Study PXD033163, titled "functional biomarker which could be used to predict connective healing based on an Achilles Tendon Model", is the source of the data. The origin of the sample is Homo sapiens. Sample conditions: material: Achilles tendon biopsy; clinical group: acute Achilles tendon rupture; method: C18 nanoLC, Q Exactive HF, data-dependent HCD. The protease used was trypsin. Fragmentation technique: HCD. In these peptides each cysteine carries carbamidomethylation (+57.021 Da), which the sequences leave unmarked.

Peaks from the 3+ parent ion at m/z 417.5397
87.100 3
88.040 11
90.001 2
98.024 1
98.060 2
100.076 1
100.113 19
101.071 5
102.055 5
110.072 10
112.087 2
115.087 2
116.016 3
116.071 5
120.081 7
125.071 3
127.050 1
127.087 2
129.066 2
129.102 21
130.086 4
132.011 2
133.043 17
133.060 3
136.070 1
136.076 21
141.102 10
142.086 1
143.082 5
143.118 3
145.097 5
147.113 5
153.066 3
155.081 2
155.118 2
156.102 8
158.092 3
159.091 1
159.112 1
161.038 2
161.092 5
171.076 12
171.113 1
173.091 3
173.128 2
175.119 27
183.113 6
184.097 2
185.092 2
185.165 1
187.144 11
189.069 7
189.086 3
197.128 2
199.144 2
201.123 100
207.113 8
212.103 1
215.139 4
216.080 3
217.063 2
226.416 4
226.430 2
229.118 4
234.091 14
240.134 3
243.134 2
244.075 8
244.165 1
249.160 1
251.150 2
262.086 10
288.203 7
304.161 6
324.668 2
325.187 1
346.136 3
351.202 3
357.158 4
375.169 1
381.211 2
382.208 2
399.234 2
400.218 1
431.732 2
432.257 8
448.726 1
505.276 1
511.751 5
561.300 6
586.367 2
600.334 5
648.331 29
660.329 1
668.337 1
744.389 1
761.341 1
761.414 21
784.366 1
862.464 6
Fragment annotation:
175.119 y1 +R
304.161 y2 +E
432.257 y3 +K
561.300 y4 +E
648.331 y5 +S
324.668 y5(2+)
761.414 y6 +L
381.211 y6(2+)
862.464 y7 +T
431.732 y7(2+)
511.751 y8(2+) +C
229.118 b2 +DI
158.092 y1-17
744.389 y6-17
88.040 a1
201.123 a2
357.158 int ICT-18
375.169 int ICT
102.055 immonium E
112.087 immonium R-17
133.043 immonium C(cam)
Proposed sequence: DICTLSEKER, 99%
Mods: only the fixed ones
Monoisotopic mass: 1249.5973 Da
Error: +0.0 ppm
Share of listed intensity explained: 44%
Bond coverage: 8 of 9
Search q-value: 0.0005
Protein match: Albumin (ALB, P02768)
Taxon: Homo sapiens
Precursor neutral mass: 1249.597 Da
Order taken from the database: D1-I2